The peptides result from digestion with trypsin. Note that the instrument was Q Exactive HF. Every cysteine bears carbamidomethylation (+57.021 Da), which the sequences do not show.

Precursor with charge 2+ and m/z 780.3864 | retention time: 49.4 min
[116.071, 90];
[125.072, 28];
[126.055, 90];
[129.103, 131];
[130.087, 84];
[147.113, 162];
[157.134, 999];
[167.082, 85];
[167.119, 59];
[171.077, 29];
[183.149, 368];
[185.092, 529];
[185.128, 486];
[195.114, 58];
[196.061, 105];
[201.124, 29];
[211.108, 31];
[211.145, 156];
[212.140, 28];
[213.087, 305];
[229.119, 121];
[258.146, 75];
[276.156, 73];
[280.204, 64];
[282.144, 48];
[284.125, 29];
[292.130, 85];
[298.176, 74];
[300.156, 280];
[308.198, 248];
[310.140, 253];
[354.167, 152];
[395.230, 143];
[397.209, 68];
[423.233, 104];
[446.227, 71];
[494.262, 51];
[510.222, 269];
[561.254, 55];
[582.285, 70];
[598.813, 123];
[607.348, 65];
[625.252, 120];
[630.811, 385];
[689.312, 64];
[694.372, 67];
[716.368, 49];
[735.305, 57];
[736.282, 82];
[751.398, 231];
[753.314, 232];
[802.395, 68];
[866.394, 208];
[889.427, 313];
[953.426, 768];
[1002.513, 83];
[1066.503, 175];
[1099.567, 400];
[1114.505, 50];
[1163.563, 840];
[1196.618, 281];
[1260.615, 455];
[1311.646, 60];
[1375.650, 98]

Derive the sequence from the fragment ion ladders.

The precursor sits at m/z 780.3864 with charge 2+, so the neutral mass is 1558.758 Da.

y series from the C-terminal end, starting value H2O + H+ (19.018):
y1 147.113: +128.095 = K
y2 276.156: +129.043 = E
y4 510.222: +234.066 = a gap that may be M(+15.99) + S (this step gives no order)
y5 625.252: +115.030 = D
y6 753.314: +128.062 = Q
y7 866.394: +113.080 = L/I
y8 953.426: +87.032 = S
y9 1066.503: +113.077 = L/I
y10 1163.563: +97.060 = P
y11 1260.615: +97.052 = P
y12 1375.650: +115.035 = D
Last y ion to whole peptide (MH+): 184.12 = a gap that may be A + L/I (this step gives no order)

Series: b; read from: N-terminus; start: a proton (1.007):
b2 185.128: +184.121 = a gap that may be A + L/I (this step gives no order)
b3 300.156: +115.028 = D
b4 397.209: +97.053 = P
b5 494.262: +97.053 = P
b6 607.348: +113.086 = L/I
b7 694.372: +87.024 = S

From these steps alone: <gap 184.121>DPPLSLQD<gap 234.066>EK. L is written for L/I.

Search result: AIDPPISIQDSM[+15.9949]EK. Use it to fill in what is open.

The gap of 184.121 is AI, calculated 184.121.
The gap of 234.066 is SM[+15.9949], calculated 234.067.
The whole peptide comes to 1558.755 Da, against 1558.758 measured.

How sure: 99%
Interpreted peaks:
129.103: y1-H2O
130.087: y1-NH3
147.113: y1
157.134: a2
167.119: b2-H2O
183.149: int PI-CO
185.092: int DP-CO
185.128: b2
195.114: int PP
201.124: int IS
211.145: int PI
213.087: int DP
229.119: int ID
258.146: y2-H2O
276.156: y2
282.144: b3-H2O
298.176: int PIS
300.156: b3
308.198: int PPI
310.140: int DPP
395.230: int PPIS
397.209: b4
446.227: y4-CH4SO
494.262: b5
510.222: y4
561.254: y5-CH4SO
582.285: y10++
598.813: y11-CH4SO++
607.348: b6
625.252: y5
630.811: y11++
689.312: y6-CH4SO
694.372: b7
735.305: y6-H2O
736.282: y6-NH3
753.314: y6
802.395: y7-CH4SO
866.394: y7
889.427: y8-CH4SO
953.426: y8
1002.513: y9-CH4SO
1066.503: y9
1099.567: y10-CH4SO
1163.563: y10
1196.618: y11-CH4SO
1260.615: y11
1311.646: y12-CH4SO
1375.650: y12